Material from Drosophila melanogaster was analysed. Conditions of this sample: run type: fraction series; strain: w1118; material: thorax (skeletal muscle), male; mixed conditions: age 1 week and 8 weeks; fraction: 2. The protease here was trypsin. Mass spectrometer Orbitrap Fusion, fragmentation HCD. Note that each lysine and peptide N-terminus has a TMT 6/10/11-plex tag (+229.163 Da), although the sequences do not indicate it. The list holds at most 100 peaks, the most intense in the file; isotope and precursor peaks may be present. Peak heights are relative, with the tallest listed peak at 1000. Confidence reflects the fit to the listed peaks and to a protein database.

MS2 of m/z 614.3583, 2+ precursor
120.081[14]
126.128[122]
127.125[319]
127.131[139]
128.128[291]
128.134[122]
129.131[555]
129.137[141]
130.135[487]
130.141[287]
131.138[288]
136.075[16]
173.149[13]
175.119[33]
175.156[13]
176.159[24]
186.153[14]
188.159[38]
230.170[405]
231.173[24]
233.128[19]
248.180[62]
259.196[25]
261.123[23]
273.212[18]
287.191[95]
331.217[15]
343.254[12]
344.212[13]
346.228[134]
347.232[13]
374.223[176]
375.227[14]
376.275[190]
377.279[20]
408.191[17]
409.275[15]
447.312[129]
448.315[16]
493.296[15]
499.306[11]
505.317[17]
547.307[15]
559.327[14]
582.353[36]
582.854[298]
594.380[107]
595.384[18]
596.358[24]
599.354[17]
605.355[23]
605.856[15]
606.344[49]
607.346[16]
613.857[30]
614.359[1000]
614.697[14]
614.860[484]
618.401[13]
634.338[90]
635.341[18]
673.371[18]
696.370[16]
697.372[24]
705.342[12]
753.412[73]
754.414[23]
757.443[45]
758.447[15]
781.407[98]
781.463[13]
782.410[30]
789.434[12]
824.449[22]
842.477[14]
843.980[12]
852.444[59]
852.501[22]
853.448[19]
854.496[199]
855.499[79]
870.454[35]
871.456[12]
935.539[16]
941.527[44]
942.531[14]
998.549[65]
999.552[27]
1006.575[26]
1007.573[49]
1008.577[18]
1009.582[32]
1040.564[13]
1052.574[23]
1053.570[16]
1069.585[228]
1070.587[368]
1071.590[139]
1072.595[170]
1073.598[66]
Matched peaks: y1 376.275; y2 447.312; y3 594.380; y4 757.443; y5 854.496; y6 941.527; b1 287.191; b2 374.223; b4 634.338; b5 781.407; b6 852.444; a1 259.196; a2 346.228; a4 606.344; a5 753.412; a6 824.449; p-H2O++ 605.355; p++ 614.359; int PYF 408.191; immonium F 120.081; immonium Y 136.075; tag ion 230.170; reporter 126.128; reporter 127.125; reporter 127.131; reporter 128.128; reporter 128.134; reporter 129.131; reporter 129.137; reporter 130.135; reporter 130.141; reporter 131.138; tag ion 13C 231.173; a2 13C 347.232; b2 13C 375.227; y1 13C 377.279; y2 13C 448.315; y3 13C 595.384; p-H2O++ 13C 605.856; a4 13C 607.346; p++ 13C 614.860; b4 13C 635.341; a5 13C 754.414; y4 13C 758.447; b5 13C 782.410; b6 13C 853.448; y5 13C 855.499; y6 13C 942.531
Possible identities:
- GSPYFAK (prob. 99%)
Elemental formula: C53[13C]8H92N10[15N]2O14; Explained intensity: 74%; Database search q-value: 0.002; Observed mass: 1226.702 Da; Residues whose order the peaks leave open: none